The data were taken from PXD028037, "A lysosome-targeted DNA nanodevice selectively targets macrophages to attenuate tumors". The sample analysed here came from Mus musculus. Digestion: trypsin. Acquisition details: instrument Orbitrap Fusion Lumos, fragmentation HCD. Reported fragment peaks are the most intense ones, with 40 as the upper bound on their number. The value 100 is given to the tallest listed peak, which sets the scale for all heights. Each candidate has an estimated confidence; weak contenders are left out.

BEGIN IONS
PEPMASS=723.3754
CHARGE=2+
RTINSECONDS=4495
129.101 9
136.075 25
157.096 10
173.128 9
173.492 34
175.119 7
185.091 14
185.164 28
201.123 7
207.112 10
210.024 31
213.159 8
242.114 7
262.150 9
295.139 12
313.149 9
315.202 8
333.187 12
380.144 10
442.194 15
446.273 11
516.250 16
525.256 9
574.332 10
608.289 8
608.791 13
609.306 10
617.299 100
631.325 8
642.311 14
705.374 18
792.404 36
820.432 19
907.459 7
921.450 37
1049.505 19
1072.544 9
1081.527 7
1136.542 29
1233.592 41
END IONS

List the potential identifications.
VIPSQESMQLASR (prob. 99%)

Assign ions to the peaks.
617.299 (y11++); 1233.592 (y11); 921.450 (y8); 792.404 (y7); 1136.542 (y10); 185.164 (a2); 1049.505 (y9); 705.374 (y6); 516.250 (y9-H2O++); 442.194 (internal PSQE); 185.091 (internal PS); 608.791 (y11-NH3++); 333.187 (y3); 295.139 (internal PSQ-H2O); 446.273 (y4); 574.332 (y5); 157.096 (internal PS-CO); 313.149 (internal PSQ); 262.150 (y2); 525.256 (y9++); 608.289 (y11-H2O++); 213.159 (b2); 175.119 (y1)

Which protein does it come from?
Esterase OVCA2 (Ovca2, Q9D7E3), residues 179 to 191.

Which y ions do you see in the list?
y1, y2, y3, y4, y5, y6, y7, y8, y9, y10 and y11.